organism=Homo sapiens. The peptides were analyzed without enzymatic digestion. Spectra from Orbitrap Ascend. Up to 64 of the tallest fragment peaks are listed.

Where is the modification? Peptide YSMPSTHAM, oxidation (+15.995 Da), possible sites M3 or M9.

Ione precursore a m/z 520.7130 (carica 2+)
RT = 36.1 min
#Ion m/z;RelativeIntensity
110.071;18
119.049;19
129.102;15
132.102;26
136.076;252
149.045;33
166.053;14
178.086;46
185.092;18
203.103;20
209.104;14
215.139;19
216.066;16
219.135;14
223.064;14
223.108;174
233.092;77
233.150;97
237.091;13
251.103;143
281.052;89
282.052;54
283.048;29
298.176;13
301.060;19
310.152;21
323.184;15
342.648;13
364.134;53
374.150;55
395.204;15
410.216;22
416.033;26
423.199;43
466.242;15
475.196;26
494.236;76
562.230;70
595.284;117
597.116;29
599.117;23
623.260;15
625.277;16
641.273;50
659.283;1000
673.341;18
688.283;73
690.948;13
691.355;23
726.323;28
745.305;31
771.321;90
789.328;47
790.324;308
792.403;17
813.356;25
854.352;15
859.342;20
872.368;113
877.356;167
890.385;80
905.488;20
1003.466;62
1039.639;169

y(3)+ at 374.150, y(5)+ at 562.230 and y(6)+ at 659.283 can be explained by M9 but not by M3. Localized to M9: YSMPSTHAM[Oxidation].

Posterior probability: 99%
Explained peaks: 166.053 = y(1)+, 237.091 = y(2)+, 374.150 = y(3)+, 475.196 = y(4)+, 562.230 = y(5)+, 659.283 = y(6)+, 790.324 = y(7)+, 877.356 = y(8)+, 251.103 = b(2)+, 310.152 = y(3)-CH4SO+, 595.284 = y(6)-CH4SO+, 641.273 = y(6)-H2O+, 726.323 = y(7)-CH4SO+, 813.356 = y(8)-CH4SO+, 859.342 = y(8)-H2O+, 233.092 = b(2)-H2O+, 364.134 = b(3)-H2O+, 223.108 = a(2)+, 185.092 = int(PS), 209.104 = int(HA), 423.199 = int(PSTH), 494.236 = int(PSTHA), 110.071 = imm(H), 136.076 = imm(Y)